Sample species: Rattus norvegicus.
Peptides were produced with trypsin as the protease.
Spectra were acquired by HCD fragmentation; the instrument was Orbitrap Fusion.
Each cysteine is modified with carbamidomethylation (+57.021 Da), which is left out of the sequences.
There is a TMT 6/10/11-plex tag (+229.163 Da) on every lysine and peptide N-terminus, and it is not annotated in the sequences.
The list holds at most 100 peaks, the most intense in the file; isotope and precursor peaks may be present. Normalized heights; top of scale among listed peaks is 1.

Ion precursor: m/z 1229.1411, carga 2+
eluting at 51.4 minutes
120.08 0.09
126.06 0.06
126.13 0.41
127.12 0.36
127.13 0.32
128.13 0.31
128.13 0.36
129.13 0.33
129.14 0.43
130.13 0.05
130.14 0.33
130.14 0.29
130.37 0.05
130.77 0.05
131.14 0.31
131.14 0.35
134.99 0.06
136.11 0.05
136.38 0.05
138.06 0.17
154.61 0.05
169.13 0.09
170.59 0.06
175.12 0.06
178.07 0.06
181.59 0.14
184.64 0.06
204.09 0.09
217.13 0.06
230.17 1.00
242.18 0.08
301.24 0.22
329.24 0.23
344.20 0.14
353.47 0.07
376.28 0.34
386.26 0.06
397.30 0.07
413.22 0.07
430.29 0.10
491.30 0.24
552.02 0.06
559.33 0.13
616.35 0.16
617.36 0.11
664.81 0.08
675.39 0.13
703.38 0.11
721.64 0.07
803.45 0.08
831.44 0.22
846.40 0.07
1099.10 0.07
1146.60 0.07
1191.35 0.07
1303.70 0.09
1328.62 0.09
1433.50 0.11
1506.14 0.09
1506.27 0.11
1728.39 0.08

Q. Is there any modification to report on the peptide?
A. No modifications to list.

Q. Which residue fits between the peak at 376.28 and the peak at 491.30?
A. A gap of 115.02 fits aspartate (D), residue mass 115.03.

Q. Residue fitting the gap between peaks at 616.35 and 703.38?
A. For a gap of 87.03, the match is serine (S), with residue mass 87.03.

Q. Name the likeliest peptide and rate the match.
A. {"VTEGSQPFAPVFFQSDDK": "very high"}

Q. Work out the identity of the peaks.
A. Imm-F = 120.08, reporter = 126.13, reporter = 127.12, reporter = 127.13, reporter = 128.13, reporter = 128.13, reporter = 129.13, reporter = 129.14, reporter = 130.13, reporter = 130.14, reporter = 130.14, reporter = 131.14, reporter = 131.14, cleaved tag = 230.17, a1 = 301.24, b1 = 329.24, internal-PVF = 344.20, y1 = 376.28, internal-PFAP = 413.22, b2 = 430.29, y2 = 491.30, b3 = 559.33, b4 = 616.35, b4 iso1 = 617.36, a5 = 675.39, b5 = 703.38, a6 = 803.45, b6 = 831.44, b9 = 1146.60

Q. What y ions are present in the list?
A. y1 and y2.